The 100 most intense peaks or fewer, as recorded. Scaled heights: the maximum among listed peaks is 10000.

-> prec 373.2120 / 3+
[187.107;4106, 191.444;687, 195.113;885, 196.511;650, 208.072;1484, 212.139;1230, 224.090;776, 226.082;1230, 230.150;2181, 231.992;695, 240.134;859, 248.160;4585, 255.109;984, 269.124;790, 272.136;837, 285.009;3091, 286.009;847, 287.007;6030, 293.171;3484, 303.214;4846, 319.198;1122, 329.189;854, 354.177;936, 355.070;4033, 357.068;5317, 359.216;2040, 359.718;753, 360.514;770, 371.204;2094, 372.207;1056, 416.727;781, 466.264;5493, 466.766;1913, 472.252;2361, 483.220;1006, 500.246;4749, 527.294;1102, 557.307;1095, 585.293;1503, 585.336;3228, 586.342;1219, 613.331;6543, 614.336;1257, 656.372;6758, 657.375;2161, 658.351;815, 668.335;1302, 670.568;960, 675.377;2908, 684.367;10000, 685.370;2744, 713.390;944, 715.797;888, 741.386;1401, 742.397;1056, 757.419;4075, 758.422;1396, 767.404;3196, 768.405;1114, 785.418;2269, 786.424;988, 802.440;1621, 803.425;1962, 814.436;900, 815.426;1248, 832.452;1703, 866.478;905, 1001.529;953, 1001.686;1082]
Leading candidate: SVVDRELATK 99%
Modified residues: none
Theoretical neutral mass: 1116.6139 Da
Matched intensity: 25%
Cleavages seen: 6 of 9
Organism: Chlorobaculum tepidum
Fragment ions:
  466.264 y8^2
  500.246 internal VDRE
  248.160 y2
  187.107 b2
  230.150 y2-18
  371.204 internal VDR
  359.216 y6^2
  466.766 y8^2 isotope
  832.452 y7
  668.335 b6-18
  815.426 y7-17
  319.198 y3
  557.307 b5
  372.207 internal VDR isotope
  814.436 y7-18
  416.727 y7^2
  359.718 y6^2 isotope

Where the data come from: The specimen is from Chlorobaculum tepidum TLS. Sample conditions: material: whole cell lysate; time: 40 hours post incubation. Proteolytic enzyme: trypsin. The data were collected using HCD fragmentation.